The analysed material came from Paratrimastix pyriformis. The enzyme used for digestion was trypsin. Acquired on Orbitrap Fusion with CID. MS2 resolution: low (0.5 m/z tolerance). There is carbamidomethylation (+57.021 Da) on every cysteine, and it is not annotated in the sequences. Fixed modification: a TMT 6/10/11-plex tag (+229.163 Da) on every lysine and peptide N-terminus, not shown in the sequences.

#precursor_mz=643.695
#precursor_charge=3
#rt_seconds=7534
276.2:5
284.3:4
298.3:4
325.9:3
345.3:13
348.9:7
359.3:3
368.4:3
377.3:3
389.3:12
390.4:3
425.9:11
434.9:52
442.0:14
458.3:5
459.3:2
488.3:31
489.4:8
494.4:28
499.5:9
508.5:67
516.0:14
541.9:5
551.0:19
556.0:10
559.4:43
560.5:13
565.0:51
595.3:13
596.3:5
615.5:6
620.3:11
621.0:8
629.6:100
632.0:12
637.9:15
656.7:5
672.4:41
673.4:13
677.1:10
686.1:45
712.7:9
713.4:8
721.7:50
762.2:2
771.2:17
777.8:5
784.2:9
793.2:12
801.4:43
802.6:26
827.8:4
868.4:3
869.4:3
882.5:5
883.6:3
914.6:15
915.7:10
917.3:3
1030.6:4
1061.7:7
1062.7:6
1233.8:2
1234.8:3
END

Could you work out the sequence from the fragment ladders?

The 3+ precursor ion, m/z 643.695, has neutral mass 1928.063 Da.

The y series is read from the C-terminus and starts from water plus a proton (19.018):
y2 276.2: +257.2 = a gap that could be A + W, or C(+57.02) + P, or E + Q, or R + T
y3 389.3: +113.1 = L/I
y4 488.3: +99.0 = V
y5 559.4: +71.1 = A
y6 672.4: +113.0 = L/I
y7 801.4: +129.0 = E
y8 914.6: +113.2 = L/I
y9 1061.7: +147.1 = F
y11 1233.8: +172.1 = a gap that could be A + T, or D + G
MH+ exceeds the last y ion by 695.3, corresponding to an unresolved gap

In the b series, reading runs from the N-terminus and begins at a proton (1.007):
b1 345.3: +344.3 = D with the terminal +229.16
b2 458.3: +113.0 = L/I
b3 595.3: +137.0 = H
b 868.4: +273.1 = a gap that could be C(+57.02) + L/I, or S + W

Joining the ladders at b 595.3 and y 1233.8: 101.0 = T

What the steps support is DLHT<gap 172.1>FLELAVL<gap 257.2>; they leave the rest open. Read L as L or I.

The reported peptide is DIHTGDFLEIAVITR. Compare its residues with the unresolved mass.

GD accounts for the 172.1 gap (calc. 172.048).
TR accounts for the 257.2 gap (calc. 257.149).
Its calculated mass is 1928.057 Da, and the precursor gives 1928.063.

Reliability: 0.99
Assigned peaks:
276.2  y2 +TR
389.3  y3 +I
488.3  y4 +V
559.4  y5 +A
672.4  y6 +I
801.4  y7 +E
914.6  y8 +L
1061.7  y9 +F
1233.8  y11 +GD
793.2  y14++ +IHT
345.3  b1 +D
458.3  b2 +I
595.3  b3 +H
298.3  b3++
348.9  b4++ +T
377.3  b5++ +G
868.4  b6 +D
434.9  b6++
508.5  b7++ +F
565.0  b8++ +L
629.6  b9++ +E
686.1  b10++ +I
721.7  b11++ +A
771.2  b12++ +V
499.5  b7-H2O++
556.0  b8-H2O++
620.3  b9-H2O++
677.1  b10-H2O++
637.9  parent-H2O+++
390.4  y3 isotope
489.4  y4 isotope
560.5  y5 isotope
596.3  b3 isotope
673.4  y6 isotope
802.6  y7 isotope
915.7  y8 isotope